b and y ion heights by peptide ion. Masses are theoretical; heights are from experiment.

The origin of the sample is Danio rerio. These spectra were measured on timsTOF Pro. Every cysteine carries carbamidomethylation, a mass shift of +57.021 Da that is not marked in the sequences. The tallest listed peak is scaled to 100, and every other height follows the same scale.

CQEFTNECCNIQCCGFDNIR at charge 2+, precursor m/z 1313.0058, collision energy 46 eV
[288.203,24] [y2] [289.096,65] [b2] [402.246,36] [y3] [418.139,33] [b3] [517.273,57] [y4] [565.208,100] [b4]
[664.341,75] [y5] [666.255,13] [b5] [721.363,25] [y6] [780.298,37] [b6] [881.393,13] [y7] [909.341,28] [b7]
[1041.424,25] [y8] [1169.483,45] [y9] [1229.402,27] [b9] [1282.567,16] [y10] [1556.640,40] [y12]

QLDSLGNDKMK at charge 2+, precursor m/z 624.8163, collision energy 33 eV
[242.150,16] [b2] [278.153,11] [y2] [357.177,5] [b3] [406.248,24] [y3] [444.209,19] [b4] [521.275,19] [y4]
[557.293,5] [b5] [635.318,11] [y5] [692.340,100] [y6] [805.424,25] [y7] [892.456,19] [y8] [971.479,2] [b9]
[1007.483,18] [y9] [1102.520,8] [b10] [1120.567,8] [y10]

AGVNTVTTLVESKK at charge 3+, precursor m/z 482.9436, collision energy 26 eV
[228.134,13] [b3] [362.240,46] [y3] [491.282,73] [y4] [542.293,79] [b6] [553.327,100] [y10^2] [590.351,67] [y5]
[610.348,13] [y11^2] [643.341,69] [b7] [703.435,91] [y6] [744.389,63] [b8] [804.483,49] [y7] [905.530,63] [y8]
[1004.599,69] [y9]

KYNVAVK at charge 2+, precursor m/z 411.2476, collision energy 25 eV
[246.181,49] [y2] [292.166,54] [b2] [317.218,60] [y3] [406.208,46] [b3] [416.287,32] [y4] [505.277,45] [b4]
[530.330,100] [y5] [576.314,42] [b5] [675.382,29] [b6] [693.393,99] [y6]

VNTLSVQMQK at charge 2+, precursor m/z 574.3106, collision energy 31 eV
[315.166,100] [b3] [406.212,38] [y3] [428.250,32] [b4] [534.270,26] [y4] [633.339,76] [y5] [720.371,56] [y6]
[833.455,31] [y7] [934.503,13] [y8]

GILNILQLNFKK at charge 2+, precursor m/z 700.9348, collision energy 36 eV
[275.208,19] [y2] [284.197,24] [b3] [398.240,31] [b4] [422.276,17] [y3] [511.324,25] [b5] [536.319,42] [y4]
[624.408,6] [b6] [649.403,48] [y5] [752.466,7] [b7] [777.462,46] [y6] [865.551,3] [b8] [890.546,100] [y7]
[979.594,5] [b9] [1003.630,28] [y8] [1117.673,12] [y9] [1126.662,5] [b10] [1230.757,3] [y10]

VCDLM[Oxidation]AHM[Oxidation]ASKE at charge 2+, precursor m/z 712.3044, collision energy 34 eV
[260.106,30] [b2] [276.155,47] [y2] [363.187,48] [y3] [375.133,100] [b3] [434.225,36] [y4] [488.217,52] [b4]
[581.260,30] [y5] [635.253,7] [b5] [706.290,27] [b6] [718.319,42] [y6] [789.356,8] [y7] [843.349,36] [b7]
[936.391,9] [y8] [990.384,8] [b8] [1049.475,31] [y9] [1061.421,31] [b9] [1148.453,29] [b10] [1164.502,16] [y10]
[1324.533,23] [y11]

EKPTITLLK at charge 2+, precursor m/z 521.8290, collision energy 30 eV
[258.145,18] [b2] [260.197,18] [y2] [355.198,18] [b3] [373.281,55] [y3] [456.245,13] [b4] [474.329,100] [y4]
[569.329,6] [b5] [587.413,28] [y5] [670.377,6] [b6] [688.460,48] [y6] [783.461,13] [b7] [785.513,48] [y7]
[913.608,12] [y8]

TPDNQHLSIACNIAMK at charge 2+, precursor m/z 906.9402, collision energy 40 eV
[278.153,54] [y2] [314.135,63] [b3] [349.190,49] [y3] [428.178,28] [b4] [462.274,74] [y4] [556.236,12] [b5]
[576.317,45] [y5] [693.295,100] [b6] [736.348,13] [y6] [806.379,53] [b7] [807.385,13] [y7] [893.411,44] [b8]
[920.469,31] [y8] [1006.495,14] [b9] [1007.501,59] [y9] [1120.585,64] [y10] [1257.644,28] [y11] [1385.703,28] [y12]